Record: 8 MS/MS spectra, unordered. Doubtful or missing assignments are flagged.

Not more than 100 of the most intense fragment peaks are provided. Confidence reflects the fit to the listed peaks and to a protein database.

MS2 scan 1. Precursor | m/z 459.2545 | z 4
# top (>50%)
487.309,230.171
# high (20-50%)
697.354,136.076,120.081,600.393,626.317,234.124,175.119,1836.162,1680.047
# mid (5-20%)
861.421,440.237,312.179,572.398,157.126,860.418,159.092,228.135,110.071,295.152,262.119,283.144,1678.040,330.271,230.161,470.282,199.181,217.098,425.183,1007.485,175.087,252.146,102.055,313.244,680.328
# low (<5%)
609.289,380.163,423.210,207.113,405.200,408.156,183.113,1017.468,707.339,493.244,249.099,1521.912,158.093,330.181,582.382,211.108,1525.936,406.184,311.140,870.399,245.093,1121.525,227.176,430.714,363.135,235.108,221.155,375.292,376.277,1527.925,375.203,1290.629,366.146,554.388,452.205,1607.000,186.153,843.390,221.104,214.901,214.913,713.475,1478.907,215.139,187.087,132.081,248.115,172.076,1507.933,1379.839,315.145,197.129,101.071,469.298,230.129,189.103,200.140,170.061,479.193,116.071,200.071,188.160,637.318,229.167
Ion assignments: y1 (175.119), y2 (312.179), y3 (440.237), y4 (626.317), y5 (697.354), y6 (860.418), y6(2+) (430.714), y7 (1007.485), y8 (1121.525), b2 (487.309), b3 (600.393), b4 (713.475), y1-NH3 (158.093), y2-NH3 (295.152), y3-NH3 (423.210), y4-NH3 (609.289), y5-NH3 (680.328), y6-NH3 (843.390), b2-H2O (469.298), b2-NH3 (470.282), b3-H2O (582.382), a1 (330.271), a3 (572.398), internal LL-CO (199.181), internal LN-CO (200.140), internal YA-CO (207.113), internal LL (227.176), internal LN (228.135), internal NF-CO (234.124), internal YA (235.108), internal NF (262.119), internal FY-CO (283.144), internal FY (311.140), internal WQ (315.145), internal LNF (375.203), internal NFY (425.183), internal WQH (452.205), Imm-Q (101.071), Imm-E (102.055), Imm-H (110.071), Imm-F (120.081), Imm-Y (136.076), Imm-W (159.092), tag ion (230.171)
Best hit: K[TMT6plex]ELLNFYAWQHR [0.70]; or [TMT6plex]-KELLNFYAWQHR [0.25]
Too few site-determining ions to place the modification firmly.

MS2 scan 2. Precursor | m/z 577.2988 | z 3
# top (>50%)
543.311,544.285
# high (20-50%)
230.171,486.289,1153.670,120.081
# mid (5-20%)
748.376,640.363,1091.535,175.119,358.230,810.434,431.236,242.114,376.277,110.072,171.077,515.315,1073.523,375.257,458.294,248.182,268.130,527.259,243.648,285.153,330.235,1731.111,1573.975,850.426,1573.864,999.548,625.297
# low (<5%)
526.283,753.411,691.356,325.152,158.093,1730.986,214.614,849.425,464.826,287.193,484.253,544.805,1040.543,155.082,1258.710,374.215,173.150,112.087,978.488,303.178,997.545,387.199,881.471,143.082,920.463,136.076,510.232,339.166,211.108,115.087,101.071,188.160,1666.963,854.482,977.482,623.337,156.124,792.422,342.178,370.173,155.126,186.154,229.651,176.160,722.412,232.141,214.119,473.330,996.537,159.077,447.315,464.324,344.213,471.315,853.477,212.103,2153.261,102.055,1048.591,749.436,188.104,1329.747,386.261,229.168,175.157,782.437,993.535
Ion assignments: y1 (175.119), y2 (232.141), y3 (303.178), y4 (374.215), y5 (431.236), y6 (544.285), y7 (691.356), y8 (748.376), y9 (849.425), y10 (920.463), y11 (977.482), b1 (287.193), b2 (358.230), b3 (486.289), b4 (543.311), b5 (640.363), b6 (753.411), b7 (810.434), b8 (881.471), y1-NH3 (158.093), y6-NH3 (527.259), b4-NH3 (526.283), b5-NH3 (623.337), b7-H2O (792.422), a2 (330.235), a3 (458.294), a4 (515.315), a7 (782.437), a8 (853.477), internal AA-CO (115.087), internal AA (143.082), internal GP (155.082), internal TG (159.077), internal P[Oxidation]G (171.077), internal PP[Oxidation] (211.108), internal P[Oxidation]GA (242.114), internal GPP[Oxidation] (268.130), internal GPP[Oxidation]G (325.152), internal PP[Oxidation]GA (339.166), internal P[Oxidation]GAAG (370.173), Imm-Q (101.071), Imm-R-NH3 (112.087), Imm-F (120.081), tag ion (230.171)
Best hit: [TMT6plex]-GAQGPP[Oxidation]GATGFP[Oxidation]GAAGR [0.75]

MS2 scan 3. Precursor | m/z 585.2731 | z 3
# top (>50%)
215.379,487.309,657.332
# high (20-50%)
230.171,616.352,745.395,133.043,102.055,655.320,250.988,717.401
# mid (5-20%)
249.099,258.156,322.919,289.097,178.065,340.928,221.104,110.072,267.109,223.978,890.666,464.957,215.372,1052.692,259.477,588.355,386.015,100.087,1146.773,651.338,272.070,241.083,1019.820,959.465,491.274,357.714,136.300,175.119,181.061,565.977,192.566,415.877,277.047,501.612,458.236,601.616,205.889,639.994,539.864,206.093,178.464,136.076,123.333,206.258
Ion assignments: y1 (175.119), b2 (487.309), b3 (616.352), b4 (745.395), y2-CH4SO (258.156), y4-CH4SO (458.236), y7-CH4SO (657.332), a3 (588.355), a4 (717.401), Imm-E (102.055), Imm-C(cam) (133.043), tag ion (230.171)
Best hit: K[TMT6plex]EEEC[Carbamidomethyl]QAGAAEM[Oxidation]R [0.40]

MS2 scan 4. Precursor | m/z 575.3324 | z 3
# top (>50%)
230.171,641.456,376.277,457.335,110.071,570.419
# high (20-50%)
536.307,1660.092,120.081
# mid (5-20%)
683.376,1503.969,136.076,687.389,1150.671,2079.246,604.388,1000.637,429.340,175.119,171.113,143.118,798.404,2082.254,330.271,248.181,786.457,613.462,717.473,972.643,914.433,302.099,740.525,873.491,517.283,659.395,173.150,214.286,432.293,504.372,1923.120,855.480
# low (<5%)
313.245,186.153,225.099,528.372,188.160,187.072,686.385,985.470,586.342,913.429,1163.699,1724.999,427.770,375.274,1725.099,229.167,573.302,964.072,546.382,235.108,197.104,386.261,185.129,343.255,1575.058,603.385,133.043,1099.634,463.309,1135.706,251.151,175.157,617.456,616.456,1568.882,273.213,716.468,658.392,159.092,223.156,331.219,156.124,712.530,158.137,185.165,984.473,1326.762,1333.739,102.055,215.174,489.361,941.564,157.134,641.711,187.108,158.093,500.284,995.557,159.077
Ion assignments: y1 (376.277), y2 (536.307), y3 (683.376), y4 (798.404), y5 (913.429), y6 (984.473), b2 (457.335), b3 (570.419), b4 (641.456), b5 (740.525), a1 (330.271), a2 (429.340), a4 (613.462), a5 (712.530), internal ADD (302.099), Imm-F (120.081), Imm-C(cam) (133.043), tag ion (230.171)
Best hit: K[TMT6plex]VIAVADDFC[Carbamidomethyl]K[TMT6plex] [0.99]

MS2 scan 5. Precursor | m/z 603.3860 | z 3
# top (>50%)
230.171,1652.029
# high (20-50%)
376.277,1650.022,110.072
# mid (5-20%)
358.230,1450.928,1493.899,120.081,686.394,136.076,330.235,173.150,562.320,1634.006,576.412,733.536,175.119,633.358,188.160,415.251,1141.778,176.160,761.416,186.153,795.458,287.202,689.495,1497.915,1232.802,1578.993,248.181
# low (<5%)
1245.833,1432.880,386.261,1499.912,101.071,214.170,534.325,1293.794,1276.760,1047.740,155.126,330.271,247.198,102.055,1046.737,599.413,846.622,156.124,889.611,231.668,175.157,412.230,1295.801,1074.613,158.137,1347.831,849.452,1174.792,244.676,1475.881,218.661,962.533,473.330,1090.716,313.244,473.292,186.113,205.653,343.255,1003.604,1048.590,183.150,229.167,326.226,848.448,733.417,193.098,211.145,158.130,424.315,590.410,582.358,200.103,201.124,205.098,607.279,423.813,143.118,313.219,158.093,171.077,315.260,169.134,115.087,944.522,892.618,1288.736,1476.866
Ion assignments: y1 (376.277), y2 (733.536), y3 (846.622), y3(2+) (423.813), y5 (1046.737), y6 (1174.792), y7 (1245.833), b1 (358.230), b2 (415.251), b3 (562.320), b4 (633.358), b5 (761.416), b6 (848.448), b8 (1074.613), a1 (330.235), a3 (534.325), a5 (733.417), Imm-Q (101.071), Imm-F (120.081), tag ion (230.171), y3(2+) isotope (424.315), b6 isotope (849.452), y5 isotope (1047.740)
Best hit: [TMT6plex]-QGFAQSLLK[TMT6plex]K[TMT6plex] isolated at M+1 [0.99]

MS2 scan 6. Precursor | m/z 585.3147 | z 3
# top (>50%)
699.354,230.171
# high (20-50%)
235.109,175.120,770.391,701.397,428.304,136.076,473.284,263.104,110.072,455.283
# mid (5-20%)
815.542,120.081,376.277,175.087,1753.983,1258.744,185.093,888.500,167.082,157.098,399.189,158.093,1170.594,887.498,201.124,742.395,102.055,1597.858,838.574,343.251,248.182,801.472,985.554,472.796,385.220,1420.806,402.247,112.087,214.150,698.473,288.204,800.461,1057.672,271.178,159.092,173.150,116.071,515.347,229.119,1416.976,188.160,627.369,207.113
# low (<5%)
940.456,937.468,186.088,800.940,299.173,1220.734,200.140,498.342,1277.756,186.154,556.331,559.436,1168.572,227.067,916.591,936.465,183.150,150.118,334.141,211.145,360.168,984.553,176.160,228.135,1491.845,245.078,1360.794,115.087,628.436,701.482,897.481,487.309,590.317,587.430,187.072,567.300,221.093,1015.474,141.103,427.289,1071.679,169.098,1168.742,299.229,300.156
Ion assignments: y1 (175.120), y2 (288.204), y3 (402.247), y4 (473.284), y6 (701.397), y7 (800.461), y8 (887.498), y9 (984.553), b2 (455.283), b4 (699.354), b5 (770.391), b9 (1168.572), y1-NH3 (158.093), y2-NH3 (271.178), y3-NH3 (385.220), b3-NH3 (567.300), b7-H2O (936.465), a1 (299.229), a2 (427.289), a3 (556.331), a5 (742.395), internal IAN (299.173), internal DIA (300.156), internal PSVD (399.189), Imm-E (102.055), Imm-R-NH3 (112.087), tag ion (230.171), b7-H2O isotope (937.468)
Best hit: [TMT6plex]-PQEDAPSVDIANIR [0.99]

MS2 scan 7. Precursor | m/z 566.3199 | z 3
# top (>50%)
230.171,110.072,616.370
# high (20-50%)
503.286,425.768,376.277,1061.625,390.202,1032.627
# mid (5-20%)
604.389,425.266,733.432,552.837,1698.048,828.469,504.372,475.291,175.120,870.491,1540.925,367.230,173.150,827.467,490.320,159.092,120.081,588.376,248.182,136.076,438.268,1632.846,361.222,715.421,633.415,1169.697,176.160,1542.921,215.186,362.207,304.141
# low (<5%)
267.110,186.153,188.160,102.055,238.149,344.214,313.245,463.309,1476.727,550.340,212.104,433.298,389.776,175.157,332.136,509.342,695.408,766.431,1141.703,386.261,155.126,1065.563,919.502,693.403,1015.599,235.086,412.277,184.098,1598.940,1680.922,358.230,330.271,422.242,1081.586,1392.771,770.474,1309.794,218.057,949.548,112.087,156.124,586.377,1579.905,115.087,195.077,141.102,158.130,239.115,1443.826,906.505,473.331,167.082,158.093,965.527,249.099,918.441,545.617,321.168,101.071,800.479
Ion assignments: y1 (376.277), y2 (604.389), y3 (733.432), y4 (870.491), y6 (1081.586), b1 (390.202), b2 (503.286), b3 (616.370), b5 (827.467), y2-H2O (586.377), y3-H2O (715.421), b4-H2O (695.408), a1 (362.207), a2 (475.291), a3 (588.376), Imm-E (102.055), Imm-H (110.072), tag ion (230.171)
Best hit: [TMT6plex]-C[Carbamidomethyl]IIPNHEK[Succinyl]K[TMT6plex] [0.90]

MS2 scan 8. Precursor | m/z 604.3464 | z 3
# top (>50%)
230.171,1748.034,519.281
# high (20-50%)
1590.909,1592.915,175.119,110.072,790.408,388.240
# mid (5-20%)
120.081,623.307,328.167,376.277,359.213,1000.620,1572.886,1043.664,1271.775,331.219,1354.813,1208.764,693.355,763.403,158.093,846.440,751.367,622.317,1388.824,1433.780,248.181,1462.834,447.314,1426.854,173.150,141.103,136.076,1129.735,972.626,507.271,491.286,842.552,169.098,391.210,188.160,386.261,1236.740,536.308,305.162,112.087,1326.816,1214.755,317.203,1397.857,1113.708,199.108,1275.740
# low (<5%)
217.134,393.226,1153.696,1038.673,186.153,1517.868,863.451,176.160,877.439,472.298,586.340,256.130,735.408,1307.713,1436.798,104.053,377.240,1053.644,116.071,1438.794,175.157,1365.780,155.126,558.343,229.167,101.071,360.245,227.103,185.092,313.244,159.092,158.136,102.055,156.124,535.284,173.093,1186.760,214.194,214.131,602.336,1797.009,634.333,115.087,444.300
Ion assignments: y1 (175.119), y3 (393.226), b1 (359.213), b2 (472.298), b3 (586.340), b5 (1000.620), b6 (1113.708), b7 (1214.755), b8 (1271.775), y1-NH3 (158.093), y2-NH3 (305.162), y6-CH4SO (634.333), y10-CH4SO (1275.740), y11-CH4SO (1388.824), b9-CH4SO (1354.813), a1 (331.219), a2 (444.300), a3 (558.343), a5 (972.626), a7 (1186.760), Imm-E (102.055), Imm-M (104.053), Imm-R-NH3 (112.087), Imm-F (120.081), tag ion (230.171)
Best hit: [TMT6plex]-ELNGK[TMT6plex]LTGM[Oxidation]AFR [0.90]

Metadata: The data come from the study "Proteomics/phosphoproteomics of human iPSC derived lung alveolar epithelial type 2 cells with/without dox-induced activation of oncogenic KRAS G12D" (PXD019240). Sample from Homo sapiens. Proteins were digested with trypsin. Run on Q Exactive HF-X. The software merged each recognised isotope cluster into one peak at charge 1.